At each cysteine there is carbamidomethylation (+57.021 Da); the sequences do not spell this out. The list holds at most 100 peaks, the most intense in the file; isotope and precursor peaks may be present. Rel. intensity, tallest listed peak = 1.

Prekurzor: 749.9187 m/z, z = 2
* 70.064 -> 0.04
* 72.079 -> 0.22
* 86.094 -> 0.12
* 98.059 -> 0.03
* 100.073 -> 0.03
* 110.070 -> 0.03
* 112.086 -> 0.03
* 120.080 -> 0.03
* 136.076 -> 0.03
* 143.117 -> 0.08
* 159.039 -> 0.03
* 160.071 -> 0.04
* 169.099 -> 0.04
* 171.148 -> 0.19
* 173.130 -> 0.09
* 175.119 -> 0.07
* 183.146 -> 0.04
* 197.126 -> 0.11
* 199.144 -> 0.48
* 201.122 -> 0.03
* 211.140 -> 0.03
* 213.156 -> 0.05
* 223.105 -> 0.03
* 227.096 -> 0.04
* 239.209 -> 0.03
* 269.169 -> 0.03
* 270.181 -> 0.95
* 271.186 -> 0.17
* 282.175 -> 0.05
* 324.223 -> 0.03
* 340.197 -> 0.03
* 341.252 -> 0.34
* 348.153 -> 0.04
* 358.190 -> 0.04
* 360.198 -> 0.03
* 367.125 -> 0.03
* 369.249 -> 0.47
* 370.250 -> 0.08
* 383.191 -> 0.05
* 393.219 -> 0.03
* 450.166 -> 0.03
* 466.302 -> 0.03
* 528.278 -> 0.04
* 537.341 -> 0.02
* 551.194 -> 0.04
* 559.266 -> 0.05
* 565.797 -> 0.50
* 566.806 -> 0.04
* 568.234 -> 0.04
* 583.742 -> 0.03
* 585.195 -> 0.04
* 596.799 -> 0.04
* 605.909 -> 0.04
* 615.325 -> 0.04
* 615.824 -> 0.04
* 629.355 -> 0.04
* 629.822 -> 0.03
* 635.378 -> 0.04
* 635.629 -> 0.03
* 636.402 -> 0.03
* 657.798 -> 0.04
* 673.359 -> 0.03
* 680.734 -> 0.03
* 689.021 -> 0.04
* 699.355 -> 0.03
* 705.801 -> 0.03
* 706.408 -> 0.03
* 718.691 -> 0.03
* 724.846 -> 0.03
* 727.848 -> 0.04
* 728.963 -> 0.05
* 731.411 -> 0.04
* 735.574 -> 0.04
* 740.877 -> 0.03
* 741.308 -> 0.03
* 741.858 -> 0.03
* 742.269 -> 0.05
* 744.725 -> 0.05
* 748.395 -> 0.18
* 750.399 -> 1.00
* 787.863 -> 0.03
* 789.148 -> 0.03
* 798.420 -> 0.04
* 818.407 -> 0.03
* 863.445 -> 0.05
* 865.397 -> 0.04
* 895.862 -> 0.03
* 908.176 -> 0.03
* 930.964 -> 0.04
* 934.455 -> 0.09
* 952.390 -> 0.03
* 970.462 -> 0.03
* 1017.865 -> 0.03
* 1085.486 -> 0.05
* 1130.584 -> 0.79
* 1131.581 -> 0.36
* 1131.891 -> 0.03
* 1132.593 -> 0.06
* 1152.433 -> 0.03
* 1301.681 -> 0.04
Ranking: {"VVAVPVADPLTFDR": "very high"}
Mods: none
Formula: C69H111N17O20
Precursor mass error: +2.5 ppm
Intensity explained: 57%
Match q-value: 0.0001
Species: Haloferax mediterranei
Peak assignments: y1 (175.119) | y8 (934.455) | y10 (1130.584) | y10(2+) (565.797) | y11(2+) (615.325) | b2 (199.144) | b3 (270.181) | b4 (369.249) | b5 (466.302) | b7 (636.402) | a2 (171.148) | a4 (341.252) | int PVAD (383.191) | imm P (70.064) | imm V (72.079) | imm L/I (86.094) | imm R-NH3 (112.086) | imm F (120.080) | b3 isotope (271.186) | b4 isotope (370.250) | y11(2+) isotope (615.824) | y10 isotope (1131.581) | y10 2nd isotope (1132.593)

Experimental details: The sample analysed here came from Haloferax mediterranei ATCC 33500. Proteolytic enzyme: trypsin. Fragmentation = CID.